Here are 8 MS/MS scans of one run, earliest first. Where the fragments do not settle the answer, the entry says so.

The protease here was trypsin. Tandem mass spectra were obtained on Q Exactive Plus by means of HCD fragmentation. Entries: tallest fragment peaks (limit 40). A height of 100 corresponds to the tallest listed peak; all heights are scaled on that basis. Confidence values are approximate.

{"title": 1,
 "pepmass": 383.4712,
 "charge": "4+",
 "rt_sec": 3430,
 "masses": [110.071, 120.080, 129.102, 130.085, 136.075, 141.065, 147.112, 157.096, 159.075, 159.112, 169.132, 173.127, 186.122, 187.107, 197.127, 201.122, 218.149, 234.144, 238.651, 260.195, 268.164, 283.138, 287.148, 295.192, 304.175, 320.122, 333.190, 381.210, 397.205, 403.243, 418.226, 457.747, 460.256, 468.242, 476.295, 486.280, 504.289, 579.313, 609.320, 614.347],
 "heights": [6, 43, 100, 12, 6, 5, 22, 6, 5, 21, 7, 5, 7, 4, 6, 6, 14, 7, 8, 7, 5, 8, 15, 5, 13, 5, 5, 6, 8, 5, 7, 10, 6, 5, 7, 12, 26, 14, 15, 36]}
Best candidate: no reliable match
Observed mass: 1529.856 Da

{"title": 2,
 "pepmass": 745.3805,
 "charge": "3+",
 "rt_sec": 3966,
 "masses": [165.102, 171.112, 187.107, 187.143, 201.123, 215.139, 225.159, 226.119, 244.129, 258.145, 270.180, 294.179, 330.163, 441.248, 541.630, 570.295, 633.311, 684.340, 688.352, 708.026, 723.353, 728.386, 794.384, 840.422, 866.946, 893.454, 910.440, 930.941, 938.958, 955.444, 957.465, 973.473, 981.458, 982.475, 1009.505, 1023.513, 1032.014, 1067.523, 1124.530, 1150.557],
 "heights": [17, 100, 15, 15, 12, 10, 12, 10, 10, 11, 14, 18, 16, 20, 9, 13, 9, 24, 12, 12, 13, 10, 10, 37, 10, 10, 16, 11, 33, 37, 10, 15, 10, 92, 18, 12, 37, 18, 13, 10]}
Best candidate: VAVSGSGSRYVSKN[+0.9840]GNVEFFK isolated at M+1 - moderate
Observed mass: 2233.120 Da (M+1 peak)
Labelled peaks:
- b2, 171.112
- int VS, 187.107
- int KN[+0.9840], 244.129
- int AVS, 258.145
- b3, 270.180
- y2, 294.179
- y3, 441.248
- y4, 570.295
- b14-18(2+), 688.352
- y7, 840.422
- y16(2+), 910.440
- y17(2+), 938.958
- y8, 955.444
- y18-18(2+), 973.473
- y18(2+), 982.475
- y19(2+), 1032.014
- y20(2+), 1067.523

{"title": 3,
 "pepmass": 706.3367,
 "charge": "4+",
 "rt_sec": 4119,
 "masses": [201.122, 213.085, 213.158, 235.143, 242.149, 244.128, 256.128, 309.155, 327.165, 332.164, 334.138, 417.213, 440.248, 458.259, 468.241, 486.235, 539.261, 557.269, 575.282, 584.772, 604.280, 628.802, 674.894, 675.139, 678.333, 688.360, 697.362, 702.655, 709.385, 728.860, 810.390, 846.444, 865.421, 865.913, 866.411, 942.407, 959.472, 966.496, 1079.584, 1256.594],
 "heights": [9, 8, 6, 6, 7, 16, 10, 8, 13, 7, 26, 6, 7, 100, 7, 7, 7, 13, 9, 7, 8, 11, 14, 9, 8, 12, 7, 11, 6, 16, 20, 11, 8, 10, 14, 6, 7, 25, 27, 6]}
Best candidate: AIM[+15.9949]GTNPDGSLQYTVGDTHHIQASYK isolated at M+2 - high
PTMs: oxidation on M3 | Matched intensity: 27% | Observed mass: 2821.318 Da (M+2 peak)
Labelled peaks:
- b3, 332.164
- y4, 468.241
- y13(3+), 486.235
- b6, 604.280
- y11(2+), 628.802
- y12(2+), 678.333
- y6, 709.385
- y13(2+), 728.860
- y14(2+), 810.390
- y7, 846.444
- y15-18(2+), 865.421
- y15-17(2+), 865.913
- y15-17(2+) 13C, 866.411
- y11, 1256.594

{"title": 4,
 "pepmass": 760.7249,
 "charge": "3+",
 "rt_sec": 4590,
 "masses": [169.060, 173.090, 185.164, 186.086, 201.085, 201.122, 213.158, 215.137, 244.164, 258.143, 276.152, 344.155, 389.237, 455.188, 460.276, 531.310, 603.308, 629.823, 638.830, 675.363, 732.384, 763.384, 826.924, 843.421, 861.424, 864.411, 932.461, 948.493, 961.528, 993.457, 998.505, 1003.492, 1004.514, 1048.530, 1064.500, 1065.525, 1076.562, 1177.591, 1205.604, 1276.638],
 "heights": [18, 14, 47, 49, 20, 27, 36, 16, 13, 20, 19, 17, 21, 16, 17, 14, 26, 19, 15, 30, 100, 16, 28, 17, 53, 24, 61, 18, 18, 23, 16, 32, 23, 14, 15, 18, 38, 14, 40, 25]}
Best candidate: VLTVRGTSFDEAAAEGGSAAIEK isolated at M+1 - very high
PTMs: none | Matched intensity: 69% | Observed mass: 2279.153 Da (M+1 peak)
Labelled peaks:
- int EA-28, 173.090
- a2, 185.164
- int EA, 201.085
- int TV, 201.122
- b2, 213.158
- int LT, 215.137
- y2-18, 258.143
- y2, 276.152
- y3, 389.237
- y4, 460.276
- y5, 531.310
- b11(2+), 603.308
- b12-18(2+), 629.823
- b12(2+), 638.830
- y7, 675.363
- y8, 732.384
- y9-18, 843.421
- y9, 861.424
- y10, 932.461
- b9, 961.528
- y11, 1003.492
- b10, 1076.562
- b11, 1205.604
- b12, 1276.638

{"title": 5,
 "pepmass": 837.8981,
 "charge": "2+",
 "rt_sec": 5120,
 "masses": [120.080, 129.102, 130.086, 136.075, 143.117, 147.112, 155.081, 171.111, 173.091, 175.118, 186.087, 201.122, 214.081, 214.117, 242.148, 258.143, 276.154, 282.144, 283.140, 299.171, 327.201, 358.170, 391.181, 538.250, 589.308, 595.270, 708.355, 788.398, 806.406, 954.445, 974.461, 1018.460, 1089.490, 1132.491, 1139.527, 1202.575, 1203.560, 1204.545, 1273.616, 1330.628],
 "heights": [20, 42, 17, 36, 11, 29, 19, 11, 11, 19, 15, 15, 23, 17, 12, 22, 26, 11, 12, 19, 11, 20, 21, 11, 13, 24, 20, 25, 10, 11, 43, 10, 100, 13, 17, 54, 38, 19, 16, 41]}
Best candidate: ATQGLANYM[+15.9949]LGFDEK isolated at M+1 - very high
PTMs: oxidation on M9 | Matched intensity: 44% | Observed mass: 1673.782 Da (M+1 peak)
Labelled peaks:
- immonium F, 120.080
- y1-18, 129.102
- y1-17, 130.086
- immonium Y, 136.075
- y1, 147.112
- b2-18, 155.081
- b2, 173.091
- int GLA, 242.148
- y2-18, 258.143
- y2, 276.154
- b3-18, 283.140
- int QGL, 299.171
- b4, 358.170
- y3, 391.181
- y4, 538.250
- y5, 595.270
- y6, 708.355
- y8, 1018.460
- y9, 1132.491
- y10-64, 1139.527

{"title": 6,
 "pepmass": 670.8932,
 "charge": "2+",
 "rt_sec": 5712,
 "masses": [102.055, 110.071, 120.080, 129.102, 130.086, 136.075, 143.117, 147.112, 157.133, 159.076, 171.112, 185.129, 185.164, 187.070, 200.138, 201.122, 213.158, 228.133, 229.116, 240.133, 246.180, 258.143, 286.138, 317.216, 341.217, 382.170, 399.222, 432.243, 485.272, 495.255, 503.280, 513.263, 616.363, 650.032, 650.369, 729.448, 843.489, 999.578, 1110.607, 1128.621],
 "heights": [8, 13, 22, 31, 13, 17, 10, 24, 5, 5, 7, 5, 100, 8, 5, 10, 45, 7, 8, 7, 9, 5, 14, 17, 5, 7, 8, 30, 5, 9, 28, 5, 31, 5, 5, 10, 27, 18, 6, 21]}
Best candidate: LVEGVNILAN[+0.9840]AVK - very high
PTMs: deamidation on N10 | Matched intensity: 84% | Observed mass: 1339.772 Da
Labelled peaks:
- immonium E, 102.055
- y1-18, 129.102
- y1-17, 130.086
- int AV-28, 143.117
- y1, 147.112
- int LA-28, 157.133
- int EG-28, 159.076
- int AV, 171.112
- int LA, 185.129
- a2, 185.164
- int EG, 187.070
- int NI-28, 200.138
- int VE-28, 201.122
- b2, 213.158
- int NI, 228.133
- int VE, 229.116
- y2, 246.180
- int VEG, 286.138
- y3, 317.216
- int NIL, 341.217
- b4, 399.222
- y4, 432.243
- y5, 503.280
- y6, 616.363
- y7, 729.448
- y8, 843.489
- y10, 999.578
- y11-18, 1110.607
- y11, 1128.621

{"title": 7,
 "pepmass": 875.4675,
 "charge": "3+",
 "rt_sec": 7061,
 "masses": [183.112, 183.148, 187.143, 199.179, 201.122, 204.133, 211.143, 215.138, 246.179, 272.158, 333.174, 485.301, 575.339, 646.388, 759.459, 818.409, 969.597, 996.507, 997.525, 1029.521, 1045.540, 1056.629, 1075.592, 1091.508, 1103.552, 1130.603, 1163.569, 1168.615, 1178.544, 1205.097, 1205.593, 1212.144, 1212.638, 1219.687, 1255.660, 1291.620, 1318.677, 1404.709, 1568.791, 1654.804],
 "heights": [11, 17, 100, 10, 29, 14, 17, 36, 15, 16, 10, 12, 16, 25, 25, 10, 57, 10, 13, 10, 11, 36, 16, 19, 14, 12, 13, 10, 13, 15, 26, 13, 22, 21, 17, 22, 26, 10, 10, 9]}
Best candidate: ISSGEGVERTFQLYSPLIASIEVK isolated at M+1 - very high
PTMs: none | Matched intensity: 51% | Observed mass: 2623.381 Da (M+1 peak)
Labelled peaks:
- b2-18, 183.112
- int PL-28, 183.148
- b2, 201.122
- int PL, 211.143
- y2, 246.179
- int IAS, 272.158
- y9(2+), 485.301
- y5, 575.339
- y7, 759.459
- y9, 969.597
- y10, 1056.629
- y19(2+), 1075.592
- b11, 1163.569
- y21(2+), 1168.615
- y22(2+), 1212.144
- y22(2+) 13C, 1212.638
- y11, 1219.687
- y23(2+), 1255.660
- b12, 1291.620
- b13, 1404.709
- b15, 1654.804

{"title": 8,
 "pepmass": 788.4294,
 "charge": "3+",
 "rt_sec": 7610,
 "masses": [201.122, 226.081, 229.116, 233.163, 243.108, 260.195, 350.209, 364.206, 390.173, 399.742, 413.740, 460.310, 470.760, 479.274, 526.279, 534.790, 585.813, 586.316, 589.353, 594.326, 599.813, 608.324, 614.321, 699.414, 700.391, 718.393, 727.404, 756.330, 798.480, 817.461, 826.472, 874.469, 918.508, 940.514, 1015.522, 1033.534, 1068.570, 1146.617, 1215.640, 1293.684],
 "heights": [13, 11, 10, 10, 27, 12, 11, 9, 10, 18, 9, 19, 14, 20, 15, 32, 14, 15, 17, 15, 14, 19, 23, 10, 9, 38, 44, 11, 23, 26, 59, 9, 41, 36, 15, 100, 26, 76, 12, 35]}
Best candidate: KRAEELVNQFLDTVEESLLK isolated at M+2 - very high
PTMs: none | Matched intensity: 85% | Observed mass: 2362.266 Da (M+2 peak)
Labelled peaks:
- int TV, 201.122
- int LD, 229.116
- int NQ, 243.108
- y2, 260.195
- b6(2+), 364.206
- int NQF, 390.173
- b7(2+), 413.740
- y4, 460.310
- b8(2+), 470.760
- b9-17(2+), 526.279
- b9(2+), 534.790
- y5, 589.353
- b10-17(2+), 599.813
- b10(2+), 608.324
- b5, 614.321
- a6, 699.414
- y6, 718.393
- b6, 727.404
- a7, 798.480
- y7, 817.461
- b7, 826.472
- y15(2+), 874.469
- y8, 918.508
- b8, 940.514
- y9-18, 1015.522
- y9, 1033.534
- b9, 1068.570
- y10, 1146.617
- b10, 1215.640
- y11, 1293.684